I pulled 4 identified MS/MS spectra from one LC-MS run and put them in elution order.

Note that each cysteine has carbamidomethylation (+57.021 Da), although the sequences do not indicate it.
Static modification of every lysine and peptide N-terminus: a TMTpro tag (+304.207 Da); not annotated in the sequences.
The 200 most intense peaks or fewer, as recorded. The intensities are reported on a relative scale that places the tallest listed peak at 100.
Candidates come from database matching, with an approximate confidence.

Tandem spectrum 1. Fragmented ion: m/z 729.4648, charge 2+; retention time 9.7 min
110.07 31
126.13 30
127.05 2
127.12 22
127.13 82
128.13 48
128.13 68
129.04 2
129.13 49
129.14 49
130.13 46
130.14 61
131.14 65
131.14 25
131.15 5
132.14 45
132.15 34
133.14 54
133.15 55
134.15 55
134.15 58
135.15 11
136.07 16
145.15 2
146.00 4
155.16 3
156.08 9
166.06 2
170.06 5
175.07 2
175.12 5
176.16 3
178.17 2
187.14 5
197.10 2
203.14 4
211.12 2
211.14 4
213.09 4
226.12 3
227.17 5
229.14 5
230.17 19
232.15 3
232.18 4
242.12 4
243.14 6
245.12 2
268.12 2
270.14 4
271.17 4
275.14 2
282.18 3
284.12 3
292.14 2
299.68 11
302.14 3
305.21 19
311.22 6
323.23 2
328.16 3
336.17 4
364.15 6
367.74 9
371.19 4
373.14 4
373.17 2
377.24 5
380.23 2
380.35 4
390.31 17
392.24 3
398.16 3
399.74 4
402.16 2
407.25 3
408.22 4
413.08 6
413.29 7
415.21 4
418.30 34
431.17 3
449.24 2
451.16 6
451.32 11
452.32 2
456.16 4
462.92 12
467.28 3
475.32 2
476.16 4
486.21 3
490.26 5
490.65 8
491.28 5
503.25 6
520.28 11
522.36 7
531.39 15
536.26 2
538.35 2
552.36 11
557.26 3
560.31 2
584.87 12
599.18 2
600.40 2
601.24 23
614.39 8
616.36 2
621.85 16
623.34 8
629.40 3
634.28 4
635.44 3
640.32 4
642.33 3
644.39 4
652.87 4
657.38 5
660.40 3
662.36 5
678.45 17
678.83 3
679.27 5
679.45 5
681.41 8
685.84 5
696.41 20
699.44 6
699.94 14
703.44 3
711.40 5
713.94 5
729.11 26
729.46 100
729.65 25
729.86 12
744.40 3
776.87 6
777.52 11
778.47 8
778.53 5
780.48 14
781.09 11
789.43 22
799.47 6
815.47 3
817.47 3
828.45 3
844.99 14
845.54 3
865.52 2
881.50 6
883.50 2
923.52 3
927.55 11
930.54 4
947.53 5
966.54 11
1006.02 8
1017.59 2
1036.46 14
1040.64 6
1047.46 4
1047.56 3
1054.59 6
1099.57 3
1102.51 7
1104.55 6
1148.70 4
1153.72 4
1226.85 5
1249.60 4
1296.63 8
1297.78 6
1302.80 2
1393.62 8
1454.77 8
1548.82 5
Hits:
- IIFVETK | confident
Peak labels: reporter ion = 127.13 | reporter ion = 128.13 | reporter ion = 131.14 | reporter ion = 130.14 | reporter ion = 134.15 | reporter ion = 134.15 | reporter ion = 133.15 | reporter ion = 133.14 | reporter ion = 129.14 | reporter ion = 129.13 | reporter ion = 128.13 | reporter ion = 130.13 | reporter ion = 132.14 | b1 = 418.30 | reporter ion = 132.15 | reporter ion = 126.13 | reporter ion = 131.14 | reporter ion = 127.12 | whole tag = 305.21 | a1 = 390.31 | b3 = 678.45 | b2 = 531.39 | y4 = 780.48 | reporter ion = 135.15 | y2 = 552.36 | y5 = 927.55 | b4 = 777.52 | y1 = 451.32 | y3 = 681.41 | y6 = 1040.64 | reporter ion = 131.15 | b3 M+1 = 679.45 | y1 M+1 = 452.32

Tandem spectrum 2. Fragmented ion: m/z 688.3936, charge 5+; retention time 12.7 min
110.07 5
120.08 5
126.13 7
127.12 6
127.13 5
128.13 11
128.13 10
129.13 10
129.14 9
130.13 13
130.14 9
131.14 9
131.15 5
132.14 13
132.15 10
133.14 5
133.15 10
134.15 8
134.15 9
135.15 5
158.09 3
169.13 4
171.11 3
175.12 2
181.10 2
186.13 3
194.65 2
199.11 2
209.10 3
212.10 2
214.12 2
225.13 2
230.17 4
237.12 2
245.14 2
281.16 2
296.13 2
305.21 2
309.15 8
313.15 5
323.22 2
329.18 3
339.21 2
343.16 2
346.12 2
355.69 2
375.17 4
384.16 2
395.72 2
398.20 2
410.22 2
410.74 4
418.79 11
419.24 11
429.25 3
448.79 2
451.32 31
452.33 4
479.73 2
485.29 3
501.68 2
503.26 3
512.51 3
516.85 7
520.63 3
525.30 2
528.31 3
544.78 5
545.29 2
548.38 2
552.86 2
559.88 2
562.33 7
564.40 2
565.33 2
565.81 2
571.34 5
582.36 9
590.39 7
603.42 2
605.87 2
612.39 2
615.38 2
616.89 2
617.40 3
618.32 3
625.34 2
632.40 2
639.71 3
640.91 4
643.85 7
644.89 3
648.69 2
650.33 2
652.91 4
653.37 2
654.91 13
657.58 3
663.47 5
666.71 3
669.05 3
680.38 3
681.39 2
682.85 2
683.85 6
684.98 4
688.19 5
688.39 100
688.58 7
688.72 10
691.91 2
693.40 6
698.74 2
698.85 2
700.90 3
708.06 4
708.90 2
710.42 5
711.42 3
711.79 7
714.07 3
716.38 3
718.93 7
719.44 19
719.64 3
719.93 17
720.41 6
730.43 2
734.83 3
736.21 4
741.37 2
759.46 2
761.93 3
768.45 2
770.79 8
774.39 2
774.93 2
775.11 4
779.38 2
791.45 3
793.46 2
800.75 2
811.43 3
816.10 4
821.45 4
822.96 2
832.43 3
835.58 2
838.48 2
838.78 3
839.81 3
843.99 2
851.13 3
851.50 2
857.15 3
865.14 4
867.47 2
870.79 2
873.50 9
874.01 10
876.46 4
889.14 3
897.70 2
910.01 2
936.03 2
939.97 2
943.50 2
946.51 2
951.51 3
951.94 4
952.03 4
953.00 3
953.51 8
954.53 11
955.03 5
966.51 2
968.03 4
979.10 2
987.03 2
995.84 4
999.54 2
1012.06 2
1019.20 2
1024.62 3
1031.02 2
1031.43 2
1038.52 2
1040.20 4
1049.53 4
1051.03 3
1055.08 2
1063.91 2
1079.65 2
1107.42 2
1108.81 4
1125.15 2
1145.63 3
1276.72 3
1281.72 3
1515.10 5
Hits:
- VKPVFEEPPNPTNVEISLQQMK with an M+1 precursor | fairly confident
Peak labels: y1 = 451.32 | b7 2+ = 719.44 | b7 2+ M+1 = 719.93 | reporter ion = 132.14 | b6 2+ = 654.91 | reporter ion = 130.13 | b2 2+ = 418.79 | reporter ion = 128.13 | reporter ion = 133.15 | reporter ion = 128.13 | b10 2+ M+1 = 874.01 | reporter ion = 132.15 | reporter ion = 129.13 | reporter ion = 129.14 | reporter ion = 134.15 | y2 = 582.36 | reporter ion = 131.14 | b10 2+ = 873.50 | reporter ion = 130.14 | reporter ion = 134.15 | PPN internal = 309.15 | reporter ion = 126.13 | b5 2+ = 590.39 | b4 2+ = 516.85 | reporter ion = 127.12 | y3-NH3 = 693.40 | reporter ion = 133.14 | imm(F) = 120.08 | reporter ion = 135.15 | reporter ion = 127.13 | y3 = 710.42 | reporter ion = 131.15 | NPT internal = 313.15 | y14 2+ = 952.03 | y4-NH3 = 821.45 | y1 M+1 = 452.33 | y3 M+1 = 711.42 | SLQ internal = 329.18 | b8-NH3 2+ = 759.46 | y14-NH3 2+ = 943.50 | y2-NH3 = 565.33 | whole tag = 305.21 | y4 = 838.48 | NVE internal = 343.16

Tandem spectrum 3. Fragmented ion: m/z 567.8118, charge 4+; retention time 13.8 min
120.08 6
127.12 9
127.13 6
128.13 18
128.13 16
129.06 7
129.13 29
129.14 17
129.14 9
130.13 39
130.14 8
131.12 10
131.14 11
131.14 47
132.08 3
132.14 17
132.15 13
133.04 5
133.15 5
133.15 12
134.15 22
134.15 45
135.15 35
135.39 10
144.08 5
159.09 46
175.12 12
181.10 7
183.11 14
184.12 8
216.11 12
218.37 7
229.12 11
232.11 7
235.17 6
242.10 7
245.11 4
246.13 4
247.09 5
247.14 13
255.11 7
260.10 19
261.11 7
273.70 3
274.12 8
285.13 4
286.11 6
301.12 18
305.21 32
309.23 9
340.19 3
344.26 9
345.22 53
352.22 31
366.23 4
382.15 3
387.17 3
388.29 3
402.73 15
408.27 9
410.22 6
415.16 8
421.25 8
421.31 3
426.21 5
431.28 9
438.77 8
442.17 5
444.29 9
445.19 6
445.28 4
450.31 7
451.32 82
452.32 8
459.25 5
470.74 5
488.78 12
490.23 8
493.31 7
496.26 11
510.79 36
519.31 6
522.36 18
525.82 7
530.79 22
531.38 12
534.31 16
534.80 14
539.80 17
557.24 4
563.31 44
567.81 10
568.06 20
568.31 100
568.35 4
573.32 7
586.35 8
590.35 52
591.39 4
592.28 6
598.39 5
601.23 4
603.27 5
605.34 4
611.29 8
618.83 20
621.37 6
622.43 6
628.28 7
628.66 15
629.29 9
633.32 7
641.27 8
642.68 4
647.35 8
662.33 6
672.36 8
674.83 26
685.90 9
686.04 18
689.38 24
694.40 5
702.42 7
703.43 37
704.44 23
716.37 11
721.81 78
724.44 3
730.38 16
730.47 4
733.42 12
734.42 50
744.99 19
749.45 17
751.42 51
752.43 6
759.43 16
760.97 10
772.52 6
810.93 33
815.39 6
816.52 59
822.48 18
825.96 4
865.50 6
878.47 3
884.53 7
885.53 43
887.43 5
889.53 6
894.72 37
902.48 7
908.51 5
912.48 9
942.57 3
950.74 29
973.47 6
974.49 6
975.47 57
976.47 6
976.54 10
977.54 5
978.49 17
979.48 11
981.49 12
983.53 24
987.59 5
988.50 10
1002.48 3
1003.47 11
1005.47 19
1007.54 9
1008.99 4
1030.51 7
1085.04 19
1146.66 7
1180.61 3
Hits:
- VDAILCVAGGWAGGN[Deamidated]AK | fairly confident
Peak labels: y1 = 451.32 | b5 = 816.52 | b3 = 590.35 | y5 = 751.42 | reporter ion = 131.14 | imm(W) = 159.09 | reporter ion = 134.15 | p-H2O 4+ = 563.31 | reporter ion = 130.13 | b4 = 703.43 | reporter ion = 135.15 | whole tag = 305.21 | reporter ion = 129.13 | reporter ion = 134.15 | reporter ion = 128.13 | y6 = 822.48 | y2 = 522.36 | reporter ion = 132.14 | reporter ion = 129.14 | reporter ion = 128.13 | reporter ion = 132.15 | reporter ion = 133.15 | y7-NH3 2+ = 496.26 | reporter ion = 131.14 | b6 = 976.54 | reporter ion = 127.12 | reporter ion = 129.14 | reporter ion = 130.14 | y1 M+1 = 452.32 | b8 = 1146.66 | reporter ion = 127.13 | b2 = 519.31 | y4 = 694.40 | reporter ion = 133.15 | b6 M+1 = 977.54 | imm(C(cam)) = 133.04

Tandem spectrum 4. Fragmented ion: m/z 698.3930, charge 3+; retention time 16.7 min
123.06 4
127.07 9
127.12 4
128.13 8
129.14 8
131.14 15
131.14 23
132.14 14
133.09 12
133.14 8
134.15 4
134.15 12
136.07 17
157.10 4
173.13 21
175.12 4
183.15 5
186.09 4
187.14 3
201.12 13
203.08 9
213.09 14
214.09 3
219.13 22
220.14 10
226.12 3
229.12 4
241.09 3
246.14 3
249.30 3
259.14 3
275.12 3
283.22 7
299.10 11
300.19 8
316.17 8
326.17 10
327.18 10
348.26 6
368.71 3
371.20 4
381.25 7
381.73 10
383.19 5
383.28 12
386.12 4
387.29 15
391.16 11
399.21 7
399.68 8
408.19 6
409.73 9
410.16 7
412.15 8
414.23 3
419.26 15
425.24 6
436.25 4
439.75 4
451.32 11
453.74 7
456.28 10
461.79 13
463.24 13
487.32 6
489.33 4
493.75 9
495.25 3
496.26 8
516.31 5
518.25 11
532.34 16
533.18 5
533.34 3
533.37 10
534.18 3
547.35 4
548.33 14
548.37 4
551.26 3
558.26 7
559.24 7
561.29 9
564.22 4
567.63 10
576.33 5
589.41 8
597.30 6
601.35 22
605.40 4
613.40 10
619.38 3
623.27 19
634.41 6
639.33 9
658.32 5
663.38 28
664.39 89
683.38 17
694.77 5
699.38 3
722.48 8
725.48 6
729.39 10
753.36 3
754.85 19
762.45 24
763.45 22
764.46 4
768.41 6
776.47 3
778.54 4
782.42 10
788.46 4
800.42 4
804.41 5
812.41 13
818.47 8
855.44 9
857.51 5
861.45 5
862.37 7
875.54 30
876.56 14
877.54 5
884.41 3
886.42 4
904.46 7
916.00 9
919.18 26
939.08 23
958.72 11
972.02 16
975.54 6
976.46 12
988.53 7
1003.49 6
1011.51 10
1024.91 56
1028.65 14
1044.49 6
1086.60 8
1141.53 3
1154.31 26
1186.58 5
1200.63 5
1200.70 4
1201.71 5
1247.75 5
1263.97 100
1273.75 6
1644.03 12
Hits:
- NIMVIPDLYLNAGGVTV | fairly confident
Peak labels: b5 = 875.54 | b3 = 663.38 | b4 = 762.45 | reporter ion = 131.14 | y2 = 219.13 | b4 M+1 = 763.45 | imm(Y) = 136.07 | b2 = 532.34 | b1 = 419.26 | reporter ion = 131.14 | reporter ion = 132.14 | y2-H2O = 201.12 | reporter ion = 134.15 | y3-H2O = 300.19 | reporter ion = 128.13 | reporter ion = 133.14 | reporter ion = 129.14 | b8 M+1 = 1201.71 | y12-H2O = 1200.63 | reporter ion = 127.12 | b4 M+2 = 764.46 | reporter ion = 134.15 | b8 = 1200.70 | y5-H2O = 414.23

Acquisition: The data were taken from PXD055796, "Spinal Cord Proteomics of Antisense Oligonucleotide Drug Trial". organism=Homo sapiens. Sample conditions: run type: fraction series; material: spinal cord tissue; extract: high-pH reversed-phase peptide fraction; fraction: 23. Digestion protease: trypsin. The spectra come from Orbitrap Astral, and fragmentation was by HCD.